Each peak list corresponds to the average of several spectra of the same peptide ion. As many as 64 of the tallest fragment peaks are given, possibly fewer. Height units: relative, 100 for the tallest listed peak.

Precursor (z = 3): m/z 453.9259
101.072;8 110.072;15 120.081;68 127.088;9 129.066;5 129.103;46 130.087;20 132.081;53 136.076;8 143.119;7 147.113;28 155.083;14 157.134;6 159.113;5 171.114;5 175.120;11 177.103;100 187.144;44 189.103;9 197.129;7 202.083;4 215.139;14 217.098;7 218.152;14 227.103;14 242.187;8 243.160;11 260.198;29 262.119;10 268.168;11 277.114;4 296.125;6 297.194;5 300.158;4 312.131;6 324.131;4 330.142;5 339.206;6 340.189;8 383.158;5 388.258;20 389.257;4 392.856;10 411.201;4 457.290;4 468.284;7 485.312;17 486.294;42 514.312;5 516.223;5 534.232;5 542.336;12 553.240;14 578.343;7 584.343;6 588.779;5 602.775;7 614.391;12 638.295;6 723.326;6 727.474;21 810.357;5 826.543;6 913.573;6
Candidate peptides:
1) [Carbamidomethyl]-FGANSVLKPEIK (very high, 99%)
Mods: carbamidomethylation on the N-terminus
Formula: C62H102N16O18
Calculated monoisotopic mass: 1358.7558 Da
From protein: Aerobic glycerol-3-phosphate dehydrogenase (glpD, P13035)
Taxon: Escherichia coli
Order taken from the database: P9-E10
Peak identities: 101.072 -> internal GA-CO; 120.081 -> immonium F; 129.066 -> internal GA; 129.103 -> y1-H2O; 130.087 -> y1-NH3; 147.113 -> y1; 177.103 -> a1; 202.083 -> internal NS; 227.103 -> internal PE; 242.187 -> y2-H2O; 260.198 -> y2; 262.119 -> b2; 330.142 -> internal GANS; 340.189 -> internal PEI; 457.290 -> y8^2; 468.284 -> y4-H2O; 486.294 -> y4; 514.312 -> y9^2; 516.223 -> b5-H2O; 534.232 -> b5; 578.343 -> y11^2; 614.391 -> y5; 727.474 -> y6; 826.543 -> y7; 913.573 -> y8

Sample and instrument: Origin (species): Escherichia coli. Peptide fragmentation: HCD.